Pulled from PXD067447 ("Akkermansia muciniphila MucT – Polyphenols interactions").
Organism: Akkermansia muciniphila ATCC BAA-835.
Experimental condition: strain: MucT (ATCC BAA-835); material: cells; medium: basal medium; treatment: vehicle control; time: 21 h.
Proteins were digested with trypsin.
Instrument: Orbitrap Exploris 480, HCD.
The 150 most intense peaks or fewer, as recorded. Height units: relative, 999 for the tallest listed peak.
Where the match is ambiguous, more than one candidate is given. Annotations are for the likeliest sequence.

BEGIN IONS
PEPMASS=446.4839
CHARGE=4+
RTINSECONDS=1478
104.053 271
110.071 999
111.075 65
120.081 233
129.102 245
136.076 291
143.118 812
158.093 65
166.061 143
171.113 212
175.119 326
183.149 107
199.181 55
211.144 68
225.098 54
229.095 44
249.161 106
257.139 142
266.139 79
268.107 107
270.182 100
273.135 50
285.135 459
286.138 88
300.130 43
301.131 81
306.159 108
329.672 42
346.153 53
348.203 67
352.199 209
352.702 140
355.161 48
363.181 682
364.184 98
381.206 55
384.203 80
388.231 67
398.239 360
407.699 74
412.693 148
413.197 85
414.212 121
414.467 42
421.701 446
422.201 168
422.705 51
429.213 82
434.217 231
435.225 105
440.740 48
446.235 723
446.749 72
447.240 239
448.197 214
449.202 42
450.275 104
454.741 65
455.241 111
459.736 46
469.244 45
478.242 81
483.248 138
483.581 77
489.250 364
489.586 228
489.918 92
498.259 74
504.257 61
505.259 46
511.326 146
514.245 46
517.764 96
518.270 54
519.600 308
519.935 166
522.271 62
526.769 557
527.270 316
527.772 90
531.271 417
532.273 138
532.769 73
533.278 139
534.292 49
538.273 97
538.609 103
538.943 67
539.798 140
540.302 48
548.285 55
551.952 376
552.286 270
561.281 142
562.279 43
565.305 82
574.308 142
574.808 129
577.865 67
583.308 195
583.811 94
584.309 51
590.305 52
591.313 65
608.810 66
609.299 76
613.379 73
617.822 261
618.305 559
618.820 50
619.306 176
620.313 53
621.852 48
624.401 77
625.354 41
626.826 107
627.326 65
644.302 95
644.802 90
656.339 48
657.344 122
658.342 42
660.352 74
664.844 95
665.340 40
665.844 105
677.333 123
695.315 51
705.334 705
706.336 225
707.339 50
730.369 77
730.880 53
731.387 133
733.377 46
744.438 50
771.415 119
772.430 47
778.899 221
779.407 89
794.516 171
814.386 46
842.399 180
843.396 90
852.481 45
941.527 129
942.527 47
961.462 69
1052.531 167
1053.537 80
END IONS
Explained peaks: y1 175.12 | y2 306.16 | y3 363.18 | y4 434.22 | y5 531.27 | y5^2 266.14 | y7 705.33 | y8 842.40 | y8^2 421.70 | y9^2 478.24 | y10 1052.53 | y10^2 526.77 | y12^2 664.84 | y13^2 733.38 | y13^3 489.25 | y14^3 538.27 | b2 171.11 | b4 455.24 | b5 618.31 | b6 731.39 | b8 941.53 | b9^2 539.80 | b10^2 583.31 | b11^2 626.83 | y1-NH3 158.09 | y3-NH3 346.15 | y5-NH3 514.25 | y8-H2O^2 412.69 | y10-H2O^2 517.76 | b10-H2O^2 574.31 | b11-H2O^2 617.82 | a2 143.12 | a5 590.31 | internal IP-CO 183.15 | internal IP 211.14 | internal HS 225.10 | internal FH-CO 257.14 | internal HY-CO 273.14 | internal FH 285.14 | internal HY 301.13 | internal PLH 348.20 | internal VFH 384.20 | internal HYI 414.21 | internal FHY 448.20 | internal PLHSS 522.27 | internal FHYI 561.28 | imm. M 104.05 | imm. H 110.07 | imm. F 120.08 | imm. Y 136.08 | imm. H isotope 111.08 | internal FH isotope 286.14 | y3 isotope 364.18 | y8-H2O^2 isotope 413.20 | y8^2 isotope 422.20 | y8^2 2nd isotope 422.71 | internal FHY isotope 449.20 | y13^3 isotope 489.59 | y13^3 2nd isotope 489.92 | y10-H2O^2 isotope 518.27 | y10^2 isotope 527.27 | y10^2 2nd isotope 527.77 | y5 isotope 532.27 | y14^3 isotope 538.61 | y14^3 2nd isotope 538.94 | b9^2 isotope 540.30 | internal FHYI isotope 562.28 | b10-H2O^2 isotope 574.81 | b10^2 isotope 583.81 | b10^2 2nd isotope 584.31 | b5 isotope 619.31 | b5 2nd isotope 620.31 | b11^2 isotope 627.33 | y12^2 isotope 665.34 | y7 isotope 706.34 | y7 2nd isotope 707.34 | y8 isotope 843.40 | b8 isotope 942.53 | y10 isotope 1053.54
Assignment: AVFHYIPLHSSPAGMR 99%
Formula: C82H123N23O20S | Theoretical neutral mass: 1781.9035 Da | Explained intensity: 65% | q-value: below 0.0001 | Residues the ladder does not order: A1-V2